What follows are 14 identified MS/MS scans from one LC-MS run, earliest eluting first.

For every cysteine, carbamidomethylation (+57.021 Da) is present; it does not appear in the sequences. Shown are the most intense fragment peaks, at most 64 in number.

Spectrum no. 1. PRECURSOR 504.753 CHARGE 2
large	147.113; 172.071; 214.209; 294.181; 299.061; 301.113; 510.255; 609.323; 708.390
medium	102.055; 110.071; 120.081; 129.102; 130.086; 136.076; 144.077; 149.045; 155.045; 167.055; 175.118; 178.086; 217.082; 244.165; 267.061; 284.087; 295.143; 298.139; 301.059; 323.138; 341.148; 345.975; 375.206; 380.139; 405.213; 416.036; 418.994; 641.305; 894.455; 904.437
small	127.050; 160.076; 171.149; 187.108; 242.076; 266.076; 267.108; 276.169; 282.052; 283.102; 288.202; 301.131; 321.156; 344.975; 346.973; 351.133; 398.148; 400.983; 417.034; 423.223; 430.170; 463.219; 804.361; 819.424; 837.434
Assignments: 102.055 imm E; 120.081 imm F; 129.102 y1-H2O; 130.086 y1-NH3; 144.077 a2; 147.113 y1; 155.045 b2-NH3; 172.071 b2; 187.108 VS internal; 217.082 SE internal; 276.169 y2-H2O; 283.102 b3-H2O; 284.087 b3-NH3; 294.181 y2; 301.113 b3; 405.213 y3-H2O; 423.223 y3; 463.219 VSEF internal; 510.255 y4; 609.323 y5; 708.390 y6; 819.424 y7-H2O; 837.434 y7; 894.455 y8
Interpretation: NGEVVSEFK, probability 0.99
Cleavages seen: 8 of 8
Measured neutral mass: 1007.491 Da

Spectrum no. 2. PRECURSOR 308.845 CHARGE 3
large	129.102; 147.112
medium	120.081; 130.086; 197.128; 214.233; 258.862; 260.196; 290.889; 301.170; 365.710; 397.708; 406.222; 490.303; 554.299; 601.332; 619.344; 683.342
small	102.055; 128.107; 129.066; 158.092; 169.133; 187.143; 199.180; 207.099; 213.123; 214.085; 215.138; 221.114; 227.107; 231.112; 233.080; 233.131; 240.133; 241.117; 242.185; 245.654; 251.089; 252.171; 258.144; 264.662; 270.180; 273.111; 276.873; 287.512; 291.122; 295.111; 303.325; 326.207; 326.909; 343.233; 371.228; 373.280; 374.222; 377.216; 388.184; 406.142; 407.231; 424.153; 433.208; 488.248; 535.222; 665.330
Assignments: 102.055 imm E; 120.081 imm F; 129.102 y1-H2O; 130.086 y1-NH3; 147.112 y1; 242.185 b2; 260.196 y2; 287.512 precursor-CH4SO+++; 343.233 a3; 371.228 b3; 374.222 y6-CH4SO++; 397.708 y6-NH3++; 406.142 EFM[Oxidation]-H2O internal; 406.222 y6++; 407.231 y3; 424.153 EFM[Oxidation] internal; 490.303 y4-CH4SO; 554.299 y4; 601.332 b5-CH4SO; 619.344 y5-CH4SO; 665.330 b5; 683.342 y5
Interpretation: LKEFM[Oxidation]IK, probability 0.99
Cleavages seen: 6 of 6
Measured neutral mass: 923.513 Da

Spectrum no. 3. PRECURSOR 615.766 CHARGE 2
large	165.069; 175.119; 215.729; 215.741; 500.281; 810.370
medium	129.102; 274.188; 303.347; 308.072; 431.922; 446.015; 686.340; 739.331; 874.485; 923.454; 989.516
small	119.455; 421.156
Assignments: 175.119 y1; 308.072 b2; 421.156 b3; 739.331 y6; 810.370 y7; 923.454 y8
Interpretation: M[Oxidation]CLASNFTDR, probability 0.90
Cleavages seen: 4 of 9
Measured neutral mass: 1229.517 Da

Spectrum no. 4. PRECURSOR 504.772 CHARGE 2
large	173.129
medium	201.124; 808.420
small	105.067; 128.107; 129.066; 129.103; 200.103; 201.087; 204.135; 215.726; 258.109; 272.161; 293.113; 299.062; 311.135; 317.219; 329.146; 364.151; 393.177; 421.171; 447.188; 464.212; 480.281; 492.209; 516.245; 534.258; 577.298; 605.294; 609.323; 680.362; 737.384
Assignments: 129.066 AG internal; 129.103 y1-H2O; 173.129 a2; 200.103 AGA internal; 201.087 AE internal; 201.124 b2; 204.135 y2; 258.109 GAE internal; 272.161 b3; 293.113 EY internal; 317.219 y3; 329.146 AGAE internal; 364.151 AEY internal; 421.171 GAEY internal; 480.281 y4; 609.323 y5; 680.362 y6; 737.384 y7; 808.420 y8
Interpretation: SIAGAEYIGK, probability 0.99
Cleavages seen: 7 of 9
Measured neutral mass: 1007.529 Da

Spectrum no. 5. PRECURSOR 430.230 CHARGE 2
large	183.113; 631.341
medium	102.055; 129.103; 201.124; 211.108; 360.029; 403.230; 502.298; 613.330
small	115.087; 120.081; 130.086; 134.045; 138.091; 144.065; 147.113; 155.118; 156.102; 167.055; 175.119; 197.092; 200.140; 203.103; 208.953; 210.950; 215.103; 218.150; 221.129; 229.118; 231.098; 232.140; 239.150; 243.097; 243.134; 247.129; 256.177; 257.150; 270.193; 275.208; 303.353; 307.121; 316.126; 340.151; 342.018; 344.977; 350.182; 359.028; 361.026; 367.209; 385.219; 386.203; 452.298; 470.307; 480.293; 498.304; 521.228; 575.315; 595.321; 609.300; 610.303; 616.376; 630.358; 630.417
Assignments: 102.055 a1; 134.045 y1; 201.124 a2; 211.108 b2-H2O; 229.118 b2; 247.129 y2; 256.177 VR internal; 270.193 RI internal; 340.151 b3-H2O; 385.219 y3-H2O; 386.203 y3-NH3; 403.230 y3; 498.304 EVRI internal; 502.298 y4; 595.321 b5-H2O; 613.330 b5; 631.341 y5
Interpretation: EVEVRID, probability 0.99
Cleavages seen: 5 of 6
Measured neutral mass: 858.445 Da

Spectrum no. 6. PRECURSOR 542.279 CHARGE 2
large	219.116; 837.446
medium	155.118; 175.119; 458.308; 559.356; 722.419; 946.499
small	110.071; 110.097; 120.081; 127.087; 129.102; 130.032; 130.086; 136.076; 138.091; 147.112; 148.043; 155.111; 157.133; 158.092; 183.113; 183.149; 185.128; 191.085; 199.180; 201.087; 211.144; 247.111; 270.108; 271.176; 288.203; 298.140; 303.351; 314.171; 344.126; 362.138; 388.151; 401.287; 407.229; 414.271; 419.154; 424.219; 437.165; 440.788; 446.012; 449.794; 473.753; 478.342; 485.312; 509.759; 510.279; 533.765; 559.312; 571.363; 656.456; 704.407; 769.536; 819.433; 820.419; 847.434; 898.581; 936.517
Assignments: 136.076 imm Y; 158.092 y1-NH3; 175.119 y1; 183.113 b2-CH4SO; 219.116 a2; 247.111 b2; 271.176 y2-NH3; 288.203 y2; 298.140 b3-CH4SO; 344.126 b3-H2O; 362.138 b3; 401.287 y3; 437.165 DYTG internal; 458.308 y4; 510.279 precursor-CH4SO++; 533.765 precursor-NH3++; 559.356 y5; 704.407 y6-H2O; 722.419 y6; 819.433 y7-H2O; 820.419 y7-NH3; 837.446 y7; 936.517 y8
Interpretation: M[Oxidation]VDYTGIIR, probability 0.99
Cleavages seen: 8 of 8
Measured neutral mass: 1082.543 Da

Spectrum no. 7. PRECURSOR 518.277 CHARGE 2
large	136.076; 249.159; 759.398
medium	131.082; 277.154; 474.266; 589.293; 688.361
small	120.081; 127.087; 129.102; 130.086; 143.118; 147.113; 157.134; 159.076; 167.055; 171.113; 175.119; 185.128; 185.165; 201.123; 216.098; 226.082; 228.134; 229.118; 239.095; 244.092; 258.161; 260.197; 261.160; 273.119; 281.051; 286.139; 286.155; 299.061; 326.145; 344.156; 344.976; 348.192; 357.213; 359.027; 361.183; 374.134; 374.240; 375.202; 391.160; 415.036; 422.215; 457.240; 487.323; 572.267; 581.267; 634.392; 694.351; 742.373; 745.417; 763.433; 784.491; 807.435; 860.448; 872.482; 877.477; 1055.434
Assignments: 136.076 imm Y; 143.118 AV-CO internal; 157.134 LA-CO internal; 171.113 AV internal; 175.119 y1; 185.128 LA internal; 201.123 DL-CO internal; 229.118 DL internal; 249.159 a2; 277.154 b2; 286.139 AVD internal; 344.156 y3-NH3; 348.192 b3; 361.183 y3; 457.240 y4-NH3; 474.266 y4; 572.267 y5-NH3; 589.293 y5; 688.361 y6; 742.373 y7-NH3; 759.398 y7; 872.482 y8
Interpretation: YLAVDLGER, probability 0.99
Cleavages seen: 7 of 8
Measured neutral mass: 1034.539 Da

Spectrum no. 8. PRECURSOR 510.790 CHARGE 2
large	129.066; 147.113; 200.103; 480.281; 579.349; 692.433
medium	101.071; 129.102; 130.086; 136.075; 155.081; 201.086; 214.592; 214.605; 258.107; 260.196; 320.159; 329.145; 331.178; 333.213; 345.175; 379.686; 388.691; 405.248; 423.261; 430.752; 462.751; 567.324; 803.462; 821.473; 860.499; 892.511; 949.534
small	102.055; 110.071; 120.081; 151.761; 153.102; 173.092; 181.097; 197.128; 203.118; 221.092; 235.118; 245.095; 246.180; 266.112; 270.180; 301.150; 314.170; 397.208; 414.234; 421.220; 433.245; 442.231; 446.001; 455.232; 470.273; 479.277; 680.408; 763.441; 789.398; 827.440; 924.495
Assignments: 101.071 a2; 102.055 imm E; 129.066 b2; 129.102 y1-H2O; 130.086 y1-NH3; 136.075 imm Y; 147.113 y1; 173.092 AE-CO internal; 200.103 b3; 201.086 AE internal; 221.092 GY internal; 258.107 GAE internal; 260.196 y2; 270.180 IVG internal; 301.150 a4; 314.170 AEI internal; 320.159 VGY internal; 329.145 b4; 405.248 y3-H2O; 414.234 a5; 423.261 y3; 433.245 IVGY internal; 442.231 b5; 480.281 y4; 579.349 y5; 692.433 y6; 803.462 y7-H2O; 821.473 y7; 892.511 y8; 949.534 y9
Interpretation: AGAEIVGYLK, probability 0.99
Cleavages seen: 9 of 9
Measured neutral mass: 1019.565 Da

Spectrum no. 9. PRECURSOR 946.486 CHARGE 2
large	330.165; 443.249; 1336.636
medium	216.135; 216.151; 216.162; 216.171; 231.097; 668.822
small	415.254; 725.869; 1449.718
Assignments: 231.097 b2; 330.165 b3; 415.254 a4; 443.249 b4; 668.822 y12++; 1336.636 y12; 1449.718 y13
Interpretation: TEVLIPSDVSFKEEGNK, probability 0.90
Cleavages seen: 4 of 16
Measured neutral mass: 1890.957 Da

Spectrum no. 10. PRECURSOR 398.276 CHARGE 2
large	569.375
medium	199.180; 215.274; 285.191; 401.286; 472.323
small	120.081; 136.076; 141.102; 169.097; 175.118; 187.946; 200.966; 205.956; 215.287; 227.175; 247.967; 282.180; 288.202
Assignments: 141.102 PA-CO internal; 169.097 PA internal; 175.118 y1; 199.180 a2; 227.175 b2; 282.180 LPA internal; 285.191 y5++; 288.202 y2; 401.286 y3; 472.323 y4; 569.375 y5
Interpretation: ILPALLR, probability 0.95
Cleavages seen: 5 of 6
Measured neutral mass: 794.537 Da

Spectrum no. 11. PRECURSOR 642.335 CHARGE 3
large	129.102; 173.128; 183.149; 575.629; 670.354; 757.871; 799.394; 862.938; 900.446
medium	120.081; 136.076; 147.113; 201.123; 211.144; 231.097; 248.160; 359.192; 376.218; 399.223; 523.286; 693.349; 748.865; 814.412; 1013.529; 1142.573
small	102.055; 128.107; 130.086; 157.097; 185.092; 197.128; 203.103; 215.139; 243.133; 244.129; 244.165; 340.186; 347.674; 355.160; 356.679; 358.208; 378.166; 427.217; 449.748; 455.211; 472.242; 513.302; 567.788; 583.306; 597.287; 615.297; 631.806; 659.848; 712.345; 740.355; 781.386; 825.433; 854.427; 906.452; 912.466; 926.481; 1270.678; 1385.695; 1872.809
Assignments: 102.055 imm E; 120.081 imm F; 129.102 y1-H2O; 130.086 y1-NH3; 147.113 y1; 157.097 SP-CO internal; 173.128 a2; 183.149 PI-CO internal; 185.092 SP internal; 197.128 IT-H2O internal; 201.123 b2; 203.103 TE-CO internal; 211.144 PI internal; 215.139 IT internal; 231.097 TE internal; 243.133 IE internal; 244.129 DK internal; 248.160 y2; 340.186 PIE internal; 358.208 y3-H2O; 359.192 y3-NH3; 376.218 y3; 378.166 TEF internal; 427.217 SPIE internal; 455.211 PIED internal; 523.286 y4; 575.629 y14+++; 583.306 PIEDK internal; 670.354 y5; 693.349 y11++; 712.345 PIEDKE internal; 748.865 y12-H2O++; 757.871 y12++; 781.386 y6-H2O; 799.394 y6; 814.412 y13++; 854.427 y14-NH3++; 862.938 y14++; 900.446 y7; 906.452 y15++; 912.466 b8; 1013.529 y8; 1142.573 y9; 1385.695 y11
Interpretation: ISPIEDKEITEFFQTK, probability 0.99
Cleavages seen: 14 of 15
Measured neutral mass: 1923.983 Da

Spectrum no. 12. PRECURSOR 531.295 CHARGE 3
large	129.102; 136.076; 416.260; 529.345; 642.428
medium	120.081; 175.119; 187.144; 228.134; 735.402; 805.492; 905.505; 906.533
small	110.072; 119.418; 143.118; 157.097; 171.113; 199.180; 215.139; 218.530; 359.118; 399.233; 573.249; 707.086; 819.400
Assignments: 136.076 imm Y; 175.119 y1; 187.144 a2; 215.139 b2; 359.118 DNE internal; 399.233 y3-NH3; 416.260 y3; 529.345 y4; 573.249 b5; 642.428 y5; 805.492 y6; 906.533 y7
Interpretation: TIDNELTYLIIQR, probability 0.99
Cleavages seen: 8 of 12
Measured neutral mass: 1590.863 Da

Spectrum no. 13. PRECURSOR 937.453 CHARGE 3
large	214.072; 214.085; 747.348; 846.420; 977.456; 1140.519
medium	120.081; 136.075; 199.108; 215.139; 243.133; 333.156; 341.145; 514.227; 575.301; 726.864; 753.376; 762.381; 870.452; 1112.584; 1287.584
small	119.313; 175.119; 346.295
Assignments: 120.081 imm F; 136.075 imm Y; 215.139 a2; 243.133 b2; 333.156 NAF internal; 341.145 PEN internal; 575.301 y5; 726.864 b13++; 747.348 y7; 753.376 b14-H2O++; 762.381 b14++; 846.420 y8; 977.456 y9; 1112.584 b10; 1140.519 y10; 1287.584 y11
Interpretation: EILEGKVDDLPENAFYMVGDLDEAK, probability 0.90
Cleavages seen: 9 of 24
Measured neutral mass: 2809.337 Da

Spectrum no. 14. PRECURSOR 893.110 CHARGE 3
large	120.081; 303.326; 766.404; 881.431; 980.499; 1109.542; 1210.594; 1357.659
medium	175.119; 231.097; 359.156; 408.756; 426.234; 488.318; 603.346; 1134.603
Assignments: 120.081 imm F; 175.119 y1; 231.097 TE internal; 359.156 TEQ internal; 488.318 y4; 603.346 y5; 766.404 y6; 881.431 y7; 980.499 y8; 1109.542 y9; 1210.594 y10; 1357.659 y11
Interpretation: GNFNFGLTEQLVFTEVDYDSIIR, probability 0.90
Cleavages seen: 9 of 22
Measured neutral mass: 2676.308 Da

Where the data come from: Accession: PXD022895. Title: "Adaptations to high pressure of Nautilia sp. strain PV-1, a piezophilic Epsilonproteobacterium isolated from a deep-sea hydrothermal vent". The sample was taken from Nautilia sp. PV-1. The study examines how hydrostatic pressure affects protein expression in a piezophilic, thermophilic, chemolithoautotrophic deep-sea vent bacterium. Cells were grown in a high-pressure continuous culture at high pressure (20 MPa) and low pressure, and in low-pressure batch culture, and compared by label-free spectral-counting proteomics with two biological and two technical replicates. Experimental condition: strain: PV-1; material: cells; genome: NZ_CP026530. Digestion of the proteins employed trypsin. The instrument was Q Exactive HF.